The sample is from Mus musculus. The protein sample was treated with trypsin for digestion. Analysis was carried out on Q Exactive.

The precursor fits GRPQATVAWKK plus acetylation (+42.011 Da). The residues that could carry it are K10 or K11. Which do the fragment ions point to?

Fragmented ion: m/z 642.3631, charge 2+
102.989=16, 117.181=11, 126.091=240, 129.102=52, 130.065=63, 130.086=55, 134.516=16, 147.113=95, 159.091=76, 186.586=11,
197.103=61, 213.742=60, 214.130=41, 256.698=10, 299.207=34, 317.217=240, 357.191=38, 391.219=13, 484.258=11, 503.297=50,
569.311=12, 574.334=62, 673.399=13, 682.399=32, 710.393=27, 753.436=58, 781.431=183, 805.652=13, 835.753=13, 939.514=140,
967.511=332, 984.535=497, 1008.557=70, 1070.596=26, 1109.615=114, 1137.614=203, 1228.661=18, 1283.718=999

Site assignment: K10 (GRPQATVAWK[Acetyl]K). The site that agrees with y1 at 147.113, b10(2+) at 569.311 and b10 at 1137.614 is K10 and not K11.

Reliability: confident
Fragment ions: parent (1283.718), b9 (967.511), K(ac)-NH3 immonium (126.091), y2 (317.217), b10 (1137.614), b8 (781.431), a9 (939.514), a10 (1109.615), y1 (147.113), W immonium (159.091), y4 (574.334), b2-NH3 (197.103), a8 (753.436), y1-NH3 (130.086), y1-H2O (129.102), y3 (503.297), b2 (214.130), internal-VAW (357.191), y2-H2O (299.207), a7 (682.399), b7 (710.393), y9 (1070.596), b8(2+) (391.219), y5 (673.399), b10(2+) (569.311), b9(2+) (484.258)